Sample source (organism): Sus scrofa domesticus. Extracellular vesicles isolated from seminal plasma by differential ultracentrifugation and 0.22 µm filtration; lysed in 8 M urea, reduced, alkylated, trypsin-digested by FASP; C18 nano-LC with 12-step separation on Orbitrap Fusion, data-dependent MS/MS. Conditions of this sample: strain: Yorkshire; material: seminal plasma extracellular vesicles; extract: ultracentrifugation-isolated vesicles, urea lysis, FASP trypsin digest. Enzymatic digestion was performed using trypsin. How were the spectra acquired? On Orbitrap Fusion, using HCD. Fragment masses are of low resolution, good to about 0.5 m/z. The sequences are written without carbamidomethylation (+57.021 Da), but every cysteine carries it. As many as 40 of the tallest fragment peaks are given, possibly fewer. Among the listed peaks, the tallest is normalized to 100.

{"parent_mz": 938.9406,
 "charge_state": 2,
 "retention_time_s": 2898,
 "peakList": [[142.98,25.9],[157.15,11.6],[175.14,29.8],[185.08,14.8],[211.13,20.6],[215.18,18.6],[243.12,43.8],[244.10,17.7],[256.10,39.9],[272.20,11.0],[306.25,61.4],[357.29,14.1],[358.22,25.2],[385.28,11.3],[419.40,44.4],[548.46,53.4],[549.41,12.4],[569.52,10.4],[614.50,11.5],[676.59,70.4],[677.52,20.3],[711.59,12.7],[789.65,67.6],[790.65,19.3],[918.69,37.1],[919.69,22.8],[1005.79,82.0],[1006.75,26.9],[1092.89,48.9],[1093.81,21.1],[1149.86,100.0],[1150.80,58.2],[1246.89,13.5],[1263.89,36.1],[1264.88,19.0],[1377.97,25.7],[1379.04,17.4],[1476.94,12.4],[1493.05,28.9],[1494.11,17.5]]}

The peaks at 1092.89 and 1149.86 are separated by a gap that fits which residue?
Spacing 56.97 -> glycine (G), residue mass 57.02.

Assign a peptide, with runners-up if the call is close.
1. AALEDNNGSSELQEIMR, almost certain, 99%

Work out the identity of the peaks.
y10 at 1149.86, y8 at 1005.79, y5 at 676.59, y6 at 789.65, y2 at 306.25, y10 13C at 1150.80, y4 at 548.46, y9 at 1092.89, y3 at 419.40, b3 at 256.10, y7 at 918.69, y11 at 1263.89, y1 at 175.14, y13 at 1493.05, y8 13C at 1006.75, y12 at 1377.97, y7 13C at 919.69, y9 13C at 1093.81, y5 13C at 677.52, y6 13C at 790.65, y11 13C at 1264.88, y13 13C at 1494.11, y12 13C at 1379.04, a4 at 357.29, y11-NH3 at 1246.89, b7-NH3 at 711.59, y4 13C at 549.41, b6 at 614.50, b4 at 385.28

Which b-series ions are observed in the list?
b3, b4 and b6.

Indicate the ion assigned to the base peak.
m/z 1149.86 is labelled y10, which refers to the last 10 residues (GSSELQEIMR), charge 1+.

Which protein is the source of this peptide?
Epidermal growth factor receptor kinase substrate 8 (EPS8, A0A4X1V8B5), residues 795 to 811 (other genes whose proteins hold it: 1).

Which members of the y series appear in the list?
y1, y2, y3, y4, y5, y6, y7, y8, y9, y10, y11, y12 and y13.